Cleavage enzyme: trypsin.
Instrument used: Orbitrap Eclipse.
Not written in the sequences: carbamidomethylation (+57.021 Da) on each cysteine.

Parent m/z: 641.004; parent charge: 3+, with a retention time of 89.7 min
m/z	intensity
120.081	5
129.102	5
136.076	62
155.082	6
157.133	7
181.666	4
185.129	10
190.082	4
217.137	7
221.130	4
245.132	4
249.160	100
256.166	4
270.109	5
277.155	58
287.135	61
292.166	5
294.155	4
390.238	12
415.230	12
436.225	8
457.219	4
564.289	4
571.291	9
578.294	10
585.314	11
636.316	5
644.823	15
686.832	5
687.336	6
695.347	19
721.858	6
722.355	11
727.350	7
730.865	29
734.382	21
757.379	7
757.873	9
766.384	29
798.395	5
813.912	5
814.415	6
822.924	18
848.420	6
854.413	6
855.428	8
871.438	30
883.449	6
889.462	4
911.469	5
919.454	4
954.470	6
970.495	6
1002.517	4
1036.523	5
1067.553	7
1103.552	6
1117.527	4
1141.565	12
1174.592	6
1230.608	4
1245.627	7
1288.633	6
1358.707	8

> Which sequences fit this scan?
YLLAATFGNVHGVYKPGN
Certainty: high

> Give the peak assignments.
Imm-F at 120.08, Imm-Y at 136.08, internal-PG at 155.08, internal-LA-CO at 157.13, internal-LA at 185.13, y2 at 190.08, a2 at 249.16, internal-LAA at 256.17, y3-NH3 at 270.11, b2 at 277.16, y3 at 287.14, internal-YK at 292.17, internal-VHG at 294.16, b3 at 390.24, y4 at 415.23, y8++ at 436.23, internal-HGVY at 457.22, y11++ at 571.29, y5 at 578.29, b11-H2O++ at 585.31, y12-NH3++ at 636.32, y12++ at 644.82, y13-NH3++ at 686.83, y13-NH3++ isotope at 687.34, y13++ at 695.35, y14-H2O++ at 721.86, y14-NH3++ at 722.36, y14++ at 730.87, y7 at 734.38, y15-H2O++ at 757.38, y15-NH3++ at 757.87, y15++ at 766.38, y16-H2O++ at 813.91, y16-NH3++ at 814.42, y16++ at 822.92, y8-NH3 at 854.41, y8 at 871.44, y9 at 970.50, y11 at 1141.57, y12 at 1288.63

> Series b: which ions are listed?
b2 and b3.

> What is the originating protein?
Fructose-bisphosphate aldolase (fba, P9WQA3), residues 202 to 219.

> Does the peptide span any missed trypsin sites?
No site was missed.